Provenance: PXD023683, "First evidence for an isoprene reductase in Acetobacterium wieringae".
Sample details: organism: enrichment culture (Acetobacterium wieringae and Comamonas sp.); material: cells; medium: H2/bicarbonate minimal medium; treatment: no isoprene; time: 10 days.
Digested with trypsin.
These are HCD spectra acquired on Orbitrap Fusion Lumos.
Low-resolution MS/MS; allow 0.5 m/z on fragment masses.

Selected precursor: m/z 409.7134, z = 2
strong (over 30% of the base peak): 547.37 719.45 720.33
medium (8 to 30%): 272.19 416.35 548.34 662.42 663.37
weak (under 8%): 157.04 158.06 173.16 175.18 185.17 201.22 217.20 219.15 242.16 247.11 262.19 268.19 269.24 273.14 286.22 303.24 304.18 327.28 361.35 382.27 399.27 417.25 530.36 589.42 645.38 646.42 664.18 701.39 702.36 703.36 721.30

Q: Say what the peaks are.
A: 175.18 = y(1) +R | 303.24 = y(2) +Q | 416.35 = y(3) +L | 547.37 = y(4) +M | 662.42 = y(5) +D | 719.45 = y(6) +G | 272.19 = b(3) +VGD | 286.22 = y(2)-NH3 | 399.27 = y(3)-NH3 | 701.39 = y(6)-H2O | 702.36 = y(6)-NH3 | 417.25 = y(3) 13C | 548.34 = y(4) 13C | 663.37 = y(5) 13C | 703.36 = y(6)-NH3 13C | 720.33 = y(6) 13C

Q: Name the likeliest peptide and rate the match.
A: VGDMLQR [99%]

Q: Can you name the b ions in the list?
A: b3.